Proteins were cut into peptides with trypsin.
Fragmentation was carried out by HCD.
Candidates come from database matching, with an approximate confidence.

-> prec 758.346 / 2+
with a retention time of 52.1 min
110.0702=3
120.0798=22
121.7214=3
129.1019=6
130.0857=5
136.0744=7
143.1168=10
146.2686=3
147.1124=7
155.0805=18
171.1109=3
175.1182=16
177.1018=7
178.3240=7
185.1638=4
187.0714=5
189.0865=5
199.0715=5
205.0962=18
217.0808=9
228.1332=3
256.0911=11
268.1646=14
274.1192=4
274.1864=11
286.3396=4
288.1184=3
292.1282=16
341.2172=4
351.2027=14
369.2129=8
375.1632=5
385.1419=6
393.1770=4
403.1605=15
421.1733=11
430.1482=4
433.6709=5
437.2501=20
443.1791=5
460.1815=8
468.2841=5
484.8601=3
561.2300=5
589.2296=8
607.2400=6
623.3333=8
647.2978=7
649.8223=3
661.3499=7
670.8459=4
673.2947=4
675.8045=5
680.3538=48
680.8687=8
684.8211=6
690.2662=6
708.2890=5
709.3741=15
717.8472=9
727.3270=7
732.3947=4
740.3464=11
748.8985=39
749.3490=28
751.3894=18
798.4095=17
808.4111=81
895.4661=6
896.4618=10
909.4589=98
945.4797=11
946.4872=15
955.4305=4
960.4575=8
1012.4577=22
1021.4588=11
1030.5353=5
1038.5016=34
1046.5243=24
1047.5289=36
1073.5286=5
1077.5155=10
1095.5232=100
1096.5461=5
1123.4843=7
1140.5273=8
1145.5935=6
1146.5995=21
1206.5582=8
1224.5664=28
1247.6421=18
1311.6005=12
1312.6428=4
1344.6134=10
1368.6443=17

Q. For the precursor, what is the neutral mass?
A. With 1.00728 as the proton mass, (m/z − 1.00728) × 2 = 1514.677 Da.

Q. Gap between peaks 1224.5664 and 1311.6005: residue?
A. Subtraction gives 87.0341, which matches the residue mass of serine (S) (87.0320).

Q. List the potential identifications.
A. FGSEGETGAGWYVR 0.99

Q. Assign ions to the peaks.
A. {"Imm-F": 120.0798, "Imm-Y": 136.0744, "y1": 175.1182, "a2": 177.1018, "EG internal": 187.0714, "SE-CO internal": 189.0865, "SE-H2O internal": 199.0715, "b2": 205.0962, "SE internal": 217.0808, "b3-H2O": 274.1192, "y2": 274.1864, "GET internal": 288.1184, "b3": 292.1282, "a4": 393.1770, "b4-H2O": 403.1605, "b4": 421.1733, "y3": 437.2501, "b5-H2O": 460.1815, "b6-H2O": 589.2296, "b6": 607.2400, "y4": 623.3333, "y12-H2O++": 647.2978, "y13-H2O++": 675.8045, "y5": 680.3538, "y13++": 684.8211, "b7-H2O": 690.2662, "b7": 708.2890, "parent-H2O++": 749.3490, "y6": 751.3894, "y7": 808.4111, "y8": 909.4589, "y9-NH3": 1021.4588, "y9": 1038.5016, "y10-H2O": 1077.5155, "y10": 1095.5232, "y11-H2O": 1206.5582, "y11": 1224.5664, "y12": 1311.6005}

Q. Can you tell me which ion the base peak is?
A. The annotation at m/z 1095.5232 is y10, which stands for the last 10 residues (GETGAGWYVR), charge 1+.

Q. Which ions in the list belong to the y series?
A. y1, y2, y3, y4, y5, y6, y7, y8, y9, y10, y11, y12 and y13.

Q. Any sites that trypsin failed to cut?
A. Zero missed sites.